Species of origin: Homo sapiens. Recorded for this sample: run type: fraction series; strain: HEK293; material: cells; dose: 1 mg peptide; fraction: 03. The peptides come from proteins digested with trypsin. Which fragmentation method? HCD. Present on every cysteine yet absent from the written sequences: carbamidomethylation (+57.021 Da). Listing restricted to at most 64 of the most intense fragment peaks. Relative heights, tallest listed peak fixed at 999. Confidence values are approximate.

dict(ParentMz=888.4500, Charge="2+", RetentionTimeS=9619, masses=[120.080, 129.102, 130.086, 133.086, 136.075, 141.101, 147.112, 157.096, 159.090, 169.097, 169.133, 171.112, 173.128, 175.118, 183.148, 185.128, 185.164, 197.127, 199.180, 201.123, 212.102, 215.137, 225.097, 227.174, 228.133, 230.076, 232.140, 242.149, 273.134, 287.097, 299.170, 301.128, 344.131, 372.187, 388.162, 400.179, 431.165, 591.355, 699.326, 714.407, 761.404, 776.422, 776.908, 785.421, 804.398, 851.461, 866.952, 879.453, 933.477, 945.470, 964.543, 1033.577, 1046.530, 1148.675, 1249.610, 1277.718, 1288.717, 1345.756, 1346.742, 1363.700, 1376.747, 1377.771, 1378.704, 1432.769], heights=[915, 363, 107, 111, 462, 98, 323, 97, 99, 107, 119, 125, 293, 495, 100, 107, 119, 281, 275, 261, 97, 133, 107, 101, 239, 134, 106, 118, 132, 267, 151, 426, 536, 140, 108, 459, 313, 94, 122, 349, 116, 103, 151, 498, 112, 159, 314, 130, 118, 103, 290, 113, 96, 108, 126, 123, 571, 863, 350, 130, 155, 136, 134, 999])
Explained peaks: [(175.118, "y1+"), (232.140, "y2+"), (591.355, "y5+"), (1288.717, "y12+"), (1345.756, "y13+"), (1432.769, "y14+"), (785.421, "y15++"), (344.131, "b2+"), (431.165, "b3+"), (776.422, "y15-H2O++"), (776.908, "y15-NH3++"), (879.453, "precursor-H2O++"), (141.101, "internal PA-CO"), (169.097, "internal PA"), (173.128, "internal SL-CO"), (199.180, "internal LI-CO"), (201.123, "internal SL"), (225.097, "internal HS"), (227.174, "internal LI"), (120.080, "Imm-F"), (136.075, "Imm-Y")]
Match: [+43.0058]-YHSGPASSLIEVLFGR (prob. 0.90)
Error: -8.3 ppm
Share of listed intensity explained: 50%
Bond coverage: 7 of 15
Species: Homo sapiens
Stretches of unproven order: P5-E11, V12-F14